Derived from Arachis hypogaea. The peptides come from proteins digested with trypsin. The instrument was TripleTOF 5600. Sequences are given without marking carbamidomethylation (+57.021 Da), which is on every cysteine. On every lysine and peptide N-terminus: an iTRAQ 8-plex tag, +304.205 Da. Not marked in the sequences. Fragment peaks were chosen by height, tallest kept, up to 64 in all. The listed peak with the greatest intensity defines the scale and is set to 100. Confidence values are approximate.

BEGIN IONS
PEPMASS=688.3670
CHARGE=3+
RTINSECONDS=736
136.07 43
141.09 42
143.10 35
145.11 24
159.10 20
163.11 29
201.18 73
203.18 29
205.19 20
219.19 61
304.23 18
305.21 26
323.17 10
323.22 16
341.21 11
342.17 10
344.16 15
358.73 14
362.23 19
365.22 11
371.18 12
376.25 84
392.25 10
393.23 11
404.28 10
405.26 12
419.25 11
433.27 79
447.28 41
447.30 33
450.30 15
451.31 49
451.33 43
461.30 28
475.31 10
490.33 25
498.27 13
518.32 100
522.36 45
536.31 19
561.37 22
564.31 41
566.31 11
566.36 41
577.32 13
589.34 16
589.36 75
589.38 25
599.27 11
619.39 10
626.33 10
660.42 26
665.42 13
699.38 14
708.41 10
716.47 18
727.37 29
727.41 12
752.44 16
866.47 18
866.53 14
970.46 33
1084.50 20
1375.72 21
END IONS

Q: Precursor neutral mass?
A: Applying (m/z − 1.00728) × 3 yields 2062.079 Da.

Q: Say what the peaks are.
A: y1 +K = 451.31, y3 +VD = 665.42, y4 +S = 752.44, y5 +N = 866.47, b1 +Q = 433.27, b2 +M = 564.31, b3 +Y = 727.37, b5 +QD = 970.46, b6 +N = 1084.50, a2 = 536.31, a3 = 699.38, imm Y = 136.07, tag ion = 305.21

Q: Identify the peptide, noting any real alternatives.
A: QMYQDNINSVDK
Posterior probability: 0.99

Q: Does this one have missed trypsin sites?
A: No.

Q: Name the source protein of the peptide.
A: GDSL esterase/lipase (Ahy_B10g101759, A0A444X0E4), residues 148 to 159.

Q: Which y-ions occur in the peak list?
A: y1, y3, y4 and y5.